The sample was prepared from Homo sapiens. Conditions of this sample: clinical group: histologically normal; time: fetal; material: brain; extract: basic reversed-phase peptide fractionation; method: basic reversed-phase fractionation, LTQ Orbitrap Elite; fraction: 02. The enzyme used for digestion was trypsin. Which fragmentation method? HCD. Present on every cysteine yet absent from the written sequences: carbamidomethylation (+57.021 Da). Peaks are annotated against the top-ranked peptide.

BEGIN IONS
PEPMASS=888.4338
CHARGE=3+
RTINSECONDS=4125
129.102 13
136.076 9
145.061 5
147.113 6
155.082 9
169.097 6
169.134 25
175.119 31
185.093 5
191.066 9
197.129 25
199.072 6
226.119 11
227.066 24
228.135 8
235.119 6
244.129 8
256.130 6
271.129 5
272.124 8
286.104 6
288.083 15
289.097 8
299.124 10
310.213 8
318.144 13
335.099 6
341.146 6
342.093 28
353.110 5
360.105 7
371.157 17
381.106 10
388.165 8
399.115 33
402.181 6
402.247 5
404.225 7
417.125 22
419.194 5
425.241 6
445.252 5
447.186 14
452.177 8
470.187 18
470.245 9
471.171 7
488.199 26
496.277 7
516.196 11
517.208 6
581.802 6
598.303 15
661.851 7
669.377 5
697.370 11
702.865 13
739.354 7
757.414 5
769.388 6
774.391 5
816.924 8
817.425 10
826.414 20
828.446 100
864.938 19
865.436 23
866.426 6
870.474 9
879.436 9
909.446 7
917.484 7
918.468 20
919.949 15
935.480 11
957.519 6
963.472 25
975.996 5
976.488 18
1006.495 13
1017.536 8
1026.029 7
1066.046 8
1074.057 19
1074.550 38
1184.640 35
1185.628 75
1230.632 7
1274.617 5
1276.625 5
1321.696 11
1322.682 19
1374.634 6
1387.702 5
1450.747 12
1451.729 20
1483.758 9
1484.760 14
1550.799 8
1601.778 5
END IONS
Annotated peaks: 1185.628 (y11), 1074.550 (y19^2), 399.115 (b4-18), 175.119 (y1), 342.093 (b3-18), 488.199 (a5), 227.066 (b2-18), 417.125 (b4), 1451.729 (y13), 918.468 (y8), 1322.682 (y12), 976.488 (y17^2), 919.949 (y16^2), 288.083 (DDG internal), 598.303 (PVICQ internal), 697.370 (PVICQV internal), 516.196 (b5), 817.425 (y7), 470.245 (PVIC internal), 272.124 (DGV internal), 1066.046 (y19-17^2), 388.165 (CQV internal), 310.213 (PVI internal), 1550.799 (y14), 1017.536 (y9), 404.225 (y3), 661.851 (y12^2), 1026.029 (y18^2), 360.105 (b3), 517.208 (CQVE internal), 402.181 (ICQ internal)
Match: EDDGVPVICQVEHPAVTGN[Deamidated]LQTQR (prob. 50%); EDDGVPVICQVEHPAVTGNLQ[Deamidated]TQR (prob. 40%)
The site of the modification is ambiguous.
Taxon: Homo sapiens | Neutral mass: 2662.280 Da